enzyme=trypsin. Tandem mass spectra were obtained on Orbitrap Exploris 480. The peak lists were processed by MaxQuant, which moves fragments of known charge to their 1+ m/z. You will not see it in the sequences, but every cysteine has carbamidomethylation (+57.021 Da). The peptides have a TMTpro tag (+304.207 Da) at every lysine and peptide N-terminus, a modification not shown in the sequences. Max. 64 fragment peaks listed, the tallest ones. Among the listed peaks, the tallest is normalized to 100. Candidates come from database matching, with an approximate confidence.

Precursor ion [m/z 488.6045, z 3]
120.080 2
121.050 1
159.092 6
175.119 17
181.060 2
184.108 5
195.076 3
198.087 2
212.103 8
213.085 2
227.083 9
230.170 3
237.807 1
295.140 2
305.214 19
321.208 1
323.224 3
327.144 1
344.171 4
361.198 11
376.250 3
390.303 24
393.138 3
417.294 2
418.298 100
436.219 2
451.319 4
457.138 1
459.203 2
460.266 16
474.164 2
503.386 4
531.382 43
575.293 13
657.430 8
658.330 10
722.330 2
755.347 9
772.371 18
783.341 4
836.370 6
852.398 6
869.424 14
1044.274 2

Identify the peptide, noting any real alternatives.
1. LIPNM(+15.99)DVWR: very high

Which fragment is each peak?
[(159.092, "imm W"), (175.119, "y1+"), (184.108, "internal PN-CO"), (212.103, "internal PN"), (305.214, "cleaved tag"), (344.171, "y2-NH3+"), (361.198, "y2+"), (390.303, "a1+"), (418.298, "b1+"), (460.266, "y3+"), (474.164, "internal PNM(+15.99)D"), (503.386, "a2+"), (531.382, "b2+"), (575.293, "y4+"), (658.330, "y5-CH4SO+"), (722.330, "y5+"), (772.371, "y6-CH4SO+"), (836.370, "y6+"), (869.424, "y7-CH4SO+")]